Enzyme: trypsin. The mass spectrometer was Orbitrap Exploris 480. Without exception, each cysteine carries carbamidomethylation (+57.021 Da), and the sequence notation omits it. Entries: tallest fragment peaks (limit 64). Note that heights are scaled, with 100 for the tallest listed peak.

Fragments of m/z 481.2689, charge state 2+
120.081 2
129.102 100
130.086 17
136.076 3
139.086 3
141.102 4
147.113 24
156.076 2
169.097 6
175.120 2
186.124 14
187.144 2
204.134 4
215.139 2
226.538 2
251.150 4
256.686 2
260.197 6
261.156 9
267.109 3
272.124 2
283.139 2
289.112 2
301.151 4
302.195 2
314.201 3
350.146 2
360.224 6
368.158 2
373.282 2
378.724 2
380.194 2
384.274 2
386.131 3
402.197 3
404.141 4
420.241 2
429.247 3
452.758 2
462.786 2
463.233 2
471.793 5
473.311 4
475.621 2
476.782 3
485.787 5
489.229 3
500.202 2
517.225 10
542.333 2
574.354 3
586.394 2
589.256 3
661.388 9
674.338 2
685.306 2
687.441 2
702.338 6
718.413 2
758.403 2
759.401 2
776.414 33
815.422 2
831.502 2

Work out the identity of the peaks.
129.102: y1-18, 776.414: y7, 147.113: y1, 130.086: y1-17, 186.124: b2, 661.388: y6, 260.197: y2, 169.097: b2-17, 702.338: b7, 404.141: int. DSSN, 301.151: b3, 589.256: b6, 402.197: int. SSNL, 574.354: y5, 452.758: y8^2+, 380.194: y7-17^2+, 283.139: b3-18, 758.403: y7-18, 815.422: b8, 289.112: int. SSN, 373.282: y3

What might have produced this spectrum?
#1 GKDSSNLIK	0.99

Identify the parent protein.
Transcriptional regulator containing the HTH domain (Ferpe_1503, H9UDH9), residues 128 to 136.

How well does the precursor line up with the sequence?
With a calculated m/z of 481.2693, the error comes to -0.8 ppm.

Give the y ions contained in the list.
y1, y2, y3, y5, y6, y7 and y8.